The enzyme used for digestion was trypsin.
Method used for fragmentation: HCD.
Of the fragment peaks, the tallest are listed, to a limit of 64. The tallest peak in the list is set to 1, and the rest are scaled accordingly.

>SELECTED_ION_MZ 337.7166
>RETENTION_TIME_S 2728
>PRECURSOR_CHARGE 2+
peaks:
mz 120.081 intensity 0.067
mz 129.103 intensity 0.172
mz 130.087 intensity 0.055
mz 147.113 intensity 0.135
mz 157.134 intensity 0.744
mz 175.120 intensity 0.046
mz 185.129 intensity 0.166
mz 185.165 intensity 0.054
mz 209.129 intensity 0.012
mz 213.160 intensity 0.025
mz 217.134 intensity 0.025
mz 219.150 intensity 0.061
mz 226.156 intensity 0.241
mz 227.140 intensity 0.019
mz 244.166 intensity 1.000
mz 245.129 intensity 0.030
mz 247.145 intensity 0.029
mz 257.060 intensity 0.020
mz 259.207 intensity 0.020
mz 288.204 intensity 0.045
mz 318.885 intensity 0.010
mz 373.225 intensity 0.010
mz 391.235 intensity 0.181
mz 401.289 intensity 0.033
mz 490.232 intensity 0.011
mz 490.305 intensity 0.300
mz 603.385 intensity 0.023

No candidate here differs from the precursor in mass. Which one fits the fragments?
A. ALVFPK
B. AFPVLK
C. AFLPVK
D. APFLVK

Option A. Matching the b and y ions to the spectrum gives 6 for A, 2 for B, 2 for C and 2 for D.

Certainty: confident
Assigned peaks:
| m/z | ion |
|---|---|
| 147.11 | y1 |
| 244.17 | y2 |
| 391.24 | y3 |
| 490.31 | y4 |
| 603.39 | y5 |
| 185.13 | b2 |
| 129.10 | y1-H2O |
| 130.09 | y1-NH3 |
| 226.16 | y2-H2O |
| 227.14 | y2-NH3 |
| 373.23 | y3-H2O |
| 157.13 | a2 |
| 185.17 | internal LV-CO |
| 213.16 | internal LV |
| 217.13 | internal FP-CO |
| 219.15 | internal VF-CO |
| 245.13 | internal FP |
| 247.15 | internal VF |
| 120.08 | immonium F |